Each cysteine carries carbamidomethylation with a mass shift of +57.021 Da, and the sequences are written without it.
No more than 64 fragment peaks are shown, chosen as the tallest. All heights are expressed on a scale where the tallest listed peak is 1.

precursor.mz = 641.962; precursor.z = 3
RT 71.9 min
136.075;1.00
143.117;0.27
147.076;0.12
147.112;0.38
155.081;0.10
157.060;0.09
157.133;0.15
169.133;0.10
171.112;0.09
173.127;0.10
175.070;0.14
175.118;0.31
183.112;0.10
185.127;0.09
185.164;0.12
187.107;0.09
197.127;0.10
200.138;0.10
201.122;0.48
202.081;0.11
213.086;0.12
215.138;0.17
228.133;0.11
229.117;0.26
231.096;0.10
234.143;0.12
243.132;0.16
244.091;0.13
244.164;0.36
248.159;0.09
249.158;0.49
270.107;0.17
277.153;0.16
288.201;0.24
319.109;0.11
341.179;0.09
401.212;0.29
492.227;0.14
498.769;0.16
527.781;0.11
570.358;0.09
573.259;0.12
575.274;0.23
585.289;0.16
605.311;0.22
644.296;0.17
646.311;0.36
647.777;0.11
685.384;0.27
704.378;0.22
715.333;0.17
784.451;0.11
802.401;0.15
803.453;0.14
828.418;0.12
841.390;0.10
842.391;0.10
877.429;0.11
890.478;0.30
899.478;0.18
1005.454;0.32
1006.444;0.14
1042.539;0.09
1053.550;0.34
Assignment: GM[+15.9949]EPADPDAPVLAAGDPER (confidence 0.90)
Formula: C80H126N22O31S; Backbone bonds with an ion: 6 of 18; Taxon: Sparus aurata; Neutral mass: 1922.864 Da
Assignments: y1 = 175.118, b3-CH4SO = 270.107, y3 = 401.212, y5 = 573.259, y6 = 644.296, y7 = 715.333, y8 = 828.418
Probable second peptide in the scan: VEGPDVDVNLPK/2 at m/z 641.34, with y1 = 147.112, b2 = 229.117, y2 = 244.164, y5 = 570.358, y6 = 685.384, y7 = 784.451, y8 = 899.478, y10 = 1053.550

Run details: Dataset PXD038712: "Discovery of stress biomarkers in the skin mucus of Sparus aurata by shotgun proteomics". Sample species: Sparus aurata. The sample: material: skin mucus; treatment: hypoxia. Digested with trypsin. Measured on Q Exactive.